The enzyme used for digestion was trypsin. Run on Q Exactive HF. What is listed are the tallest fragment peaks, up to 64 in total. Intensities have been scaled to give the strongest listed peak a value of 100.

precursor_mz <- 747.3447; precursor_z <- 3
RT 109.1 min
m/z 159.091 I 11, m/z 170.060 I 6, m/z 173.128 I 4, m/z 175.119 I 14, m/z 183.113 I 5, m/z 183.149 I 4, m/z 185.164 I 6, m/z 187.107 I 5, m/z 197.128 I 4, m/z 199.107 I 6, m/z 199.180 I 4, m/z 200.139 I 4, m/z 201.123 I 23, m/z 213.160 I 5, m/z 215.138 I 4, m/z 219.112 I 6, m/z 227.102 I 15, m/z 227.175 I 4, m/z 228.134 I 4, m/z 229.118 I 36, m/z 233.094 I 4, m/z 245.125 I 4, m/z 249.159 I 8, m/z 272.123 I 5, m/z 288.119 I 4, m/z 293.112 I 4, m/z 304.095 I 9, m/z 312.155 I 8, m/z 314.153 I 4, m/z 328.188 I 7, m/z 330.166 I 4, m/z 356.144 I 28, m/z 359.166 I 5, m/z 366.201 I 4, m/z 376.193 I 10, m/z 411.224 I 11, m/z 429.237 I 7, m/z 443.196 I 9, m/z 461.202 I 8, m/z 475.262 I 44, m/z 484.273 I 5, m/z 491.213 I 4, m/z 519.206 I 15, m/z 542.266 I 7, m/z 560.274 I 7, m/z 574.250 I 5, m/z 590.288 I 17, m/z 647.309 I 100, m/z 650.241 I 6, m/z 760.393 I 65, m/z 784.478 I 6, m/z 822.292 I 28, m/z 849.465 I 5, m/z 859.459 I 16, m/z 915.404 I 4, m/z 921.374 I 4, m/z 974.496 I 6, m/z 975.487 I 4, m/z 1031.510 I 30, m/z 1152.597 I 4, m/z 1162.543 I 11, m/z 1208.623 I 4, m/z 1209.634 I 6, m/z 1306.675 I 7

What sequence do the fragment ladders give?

Precursor: m/z 747.3447; charge: 3+; neutral mass: 2239.012 Da.

y ladder, read from the C-terminal end, beginning with water plus a proton (19.018):
y1 175.119: +156.101 = R
y3 376.193: +201.074 = perhaps N + S (order unknown)
y4 475.262: +99.069 = V
y5 590.288: +115.026 = D
y6 647.309: +57.021 = G
y7 760.393: +113.084 = L/I
y8 859.459: +99.066 = V
y9 974.496: +115.037 = D
y10 1031.510: +57.014 = G
y11 1162.543: +131.033 = M
From the final y ion to the whole peptide (MH+): 1077.48 = an unread stretch

b ladder (N-terminus first), start = proton (1.007):
b2 229.118: +228.111 = perhaps D + L/I, or E + V, or M + P (order unknown)
b3 328.188: +99.070 = V
b4 429.237: +101.049 = T
b5 560.274: +131.037 = M
b? 915.404: +355.130 = an unread stretch

Across the two ladders, b 915.404 to the complement of y 1162.543: 163.08 = Y

Partial sequence: {228.111}VTM{355.130}YMGDVLGDV{201.074}R. Leu and Ile weigh the same, so both are written L.

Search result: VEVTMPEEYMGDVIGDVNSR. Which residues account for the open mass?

228.111: VE, 228.111 by calculation
355.130: PEE, 355.138 by calculation
201.074: NS, 201.075 by calculation
Total: 2239.014 Da calculated, 2239.012 Da from the precursor.

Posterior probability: 99%
Ion assignments:
- 175.119: y1
- 376.193: y3
- 475.262: y4
- 590.288: y5
- 647.309: y6
- 760.393: y7
- 859.459: y8
- 974.496: y9
- 1031.510: y10
- 1162.543: y11
- 229.118: b2
- 328.188: b3
- 429.237: b4
- 560.274: b5
- 915.404: b8
- 245.125: y2-17
- 359.166: y3-17
- 411.224: b4-18
- 542.266: b5-18
- 201.123: a2
- 185.164: int. VI-28
- 199.107: int. PE-28
- 213.160: int. VI
- 227.102: int. PE
- 233.094: int. TM
- 272.123: int. GDV
- 293.112: int. EY
- 304.095: int. MGD
- 312.155: int. EVT-18
- 330.166: int. EVT
- 356.144: int. PEE
- 461.202: int. EVTM
- 519.206: int. PEEY